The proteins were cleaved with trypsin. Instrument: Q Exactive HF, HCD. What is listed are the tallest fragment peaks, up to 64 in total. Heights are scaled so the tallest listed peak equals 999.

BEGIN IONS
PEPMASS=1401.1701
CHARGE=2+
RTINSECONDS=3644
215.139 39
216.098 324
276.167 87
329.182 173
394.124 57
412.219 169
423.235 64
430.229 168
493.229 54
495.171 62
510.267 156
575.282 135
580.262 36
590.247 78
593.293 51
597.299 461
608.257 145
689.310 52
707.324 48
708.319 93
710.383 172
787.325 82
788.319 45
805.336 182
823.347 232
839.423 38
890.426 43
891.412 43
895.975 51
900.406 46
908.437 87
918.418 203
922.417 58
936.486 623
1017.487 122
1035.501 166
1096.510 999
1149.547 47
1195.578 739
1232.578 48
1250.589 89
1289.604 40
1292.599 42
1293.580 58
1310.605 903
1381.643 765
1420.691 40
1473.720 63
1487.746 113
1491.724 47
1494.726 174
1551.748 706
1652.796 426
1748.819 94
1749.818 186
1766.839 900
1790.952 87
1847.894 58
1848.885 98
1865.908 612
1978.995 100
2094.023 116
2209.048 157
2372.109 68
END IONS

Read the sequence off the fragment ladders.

Taking the precursor at m/z 1401.1701 with its charge of 2+, we get a neutral mass of 2800.326 Da.

y series | from C-terminus | start H2O + H+ (19.018):
y2 276.167: +257.149 = a gap, perhaps E + K, or R + T
y3 423.235: +147.068 = F
y4 510.267: +87.032 = S
y5 597.299: +87.032 = S
y6 710.383: +113.084 = L/I
y7 839.423: +129.040 = E
y8 936.486: +97.063 = P
y9 1096.510: +160.024 = C(+57.02)
y10 1195.578: +99.068 = V
y11 1310.605: +115.027 = tentatively D
y12 1381.643: +71.038 = A
y13 1494.726: +113.083 = L/I
y14 1551.748: +57.022 = G
y15 1652.796: +101.048 = T
y16 1766.839: +114.043 = N
y17 1865.908: +99.069 = V
y18 1978.995: +113.087 = L/I
y19 2094.023: +115.028 = D
y20 2209.048: +115.025 = D
y21 2372.109: +163.061 = Y
How far from the last y ion to MH+? 429.22 = a stretch that the mass alone does not identify

b series, read from the N-terminus, starting from a proton (1.007):
b2 216.098: +215.091 = a gap, perhaps N + T, or Q + S
b3 329.182: +113.084 = L/I
b4 430.229: +101.047 = T
b5 593.293: +163.064 = Y
b6 708.319: +115.026 = D
b7 823.347: +115.028 = D
b9 1035.501: +212.154 = a gap, perhaps L/I + V
b10 1149.547: +114.046 = N
b11 1250.589: +101.042 = T
b13 1420.691: +170.102 = a gap, perhaps A + V, or G + L/I
b14 1491.724: +71.033 = A

Result: <215.091>LTYDDLVNTGLA<115.027>VC(cam)PELSSF<257.149>, incomplete where a mass is shown. Each L may be isoleucine.

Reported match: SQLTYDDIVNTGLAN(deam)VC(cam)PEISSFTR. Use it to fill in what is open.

215.091 Da is SQ, whose residues add up to 215.091.
115.027 Da is N(deam), whose residues add up to 115.027.
257.149 Da is TR, whose residues add up to 257.149.
The whole peptide comes to 2800.323 Da, against 2800.326 measured.

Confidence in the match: almost certain, 99%
Peaks accounted for: LT internal at 215.139; b2 at 216.098; y2 at 276.167; b3 at 329.182; YDD internal at 394.124; b4-H2O at 412.219; y3 at 423.235; b4 at 430.229; LTYD internal at 493.229; TYDD internal at 495.171; y4 at 510.267; b5-H2O at 575.282; b5 at 593.293; y5 at 597.299; b6 at 708.319; y6 at 710.383; b7-H2O at 805.336; b7 at 823.347; y7 at 839.423; b8-H2O at 918.418; y8 at 936.486; b9-H2O at 1017.487; b9 at 1035.501; y9 at 1096.510; b10 at 1149.547; y10 at 1195.578; b11-H2O at 1232.578; b11 at 1250.589; b12-H2O at 1289.604; y11-H2O at 1292.599; y11-NH3 at 1293.580; y11 at 1310.605; y12 at 1381.643; b13 at 1420.691; b14-H2O at 1473.720; b14 at 1491.724; y13 at 1494.726; y14 at 1551.748; y15 at 1652.796; y16-H2O at 1748.819; y16-NH3 at 1749.818; y16 at 1766.839; y17-H2O at 1847.894; y17-NH3 at 1848.885; y17 at 1865.908; y18 at 1978.995; y19 at 2094.023; y20 at 2209.048; y21 at 2372.109